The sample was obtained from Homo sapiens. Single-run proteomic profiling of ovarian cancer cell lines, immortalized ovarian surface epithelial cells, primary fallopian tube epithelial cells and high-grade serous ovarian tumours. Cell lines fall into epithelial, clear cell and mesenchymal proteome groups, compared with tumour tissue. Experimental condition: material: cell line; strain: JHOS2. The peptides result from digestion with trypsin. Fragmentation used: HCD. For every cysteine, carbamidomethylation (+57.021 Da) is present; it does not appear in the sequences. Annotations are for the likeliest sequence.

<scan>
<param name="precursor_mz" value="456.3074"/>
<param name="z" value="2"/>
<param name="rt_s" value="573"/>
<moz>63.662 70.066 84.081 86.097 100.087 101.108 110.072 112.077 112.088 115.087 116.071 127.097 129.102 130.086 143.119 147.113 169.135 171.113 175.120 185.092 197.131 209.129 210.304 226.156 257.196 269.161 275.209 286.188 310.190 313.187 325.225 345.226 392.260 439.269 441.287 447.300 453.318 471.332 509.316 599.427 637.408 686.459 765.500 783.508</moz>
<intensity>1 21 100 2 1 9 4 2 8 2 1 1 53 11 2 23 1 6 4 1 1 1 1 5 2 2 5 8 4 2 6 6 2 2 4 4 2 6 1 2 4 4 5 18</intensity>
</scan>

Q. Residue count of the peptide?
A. Length: 8 residues.

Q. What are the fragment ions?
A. 70.066 is P immonium; 84.081 is K-NH3 immonium; 101.108 is a1; 129.102 is y1-H2O; 130.086 is y1-NH3; 147.113 is y1; 209.129 is b2-NH3; 226.156 is b2; 257.196 is y2-H2O; 275.209 is y2; 313.187 is b3; 325.225 is int KPV; 392.260 is y7++; 441.287 is b4; 447.300 is precursor-H2O++; 453.318 is y4-H2O; 471.332 is y4; 599.427 is y5; 637.408 is b6; 686.459 is y6; 765.500 is b7; 783.508 is y7

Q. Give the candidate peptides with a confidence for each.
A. KPSKPVKK - firm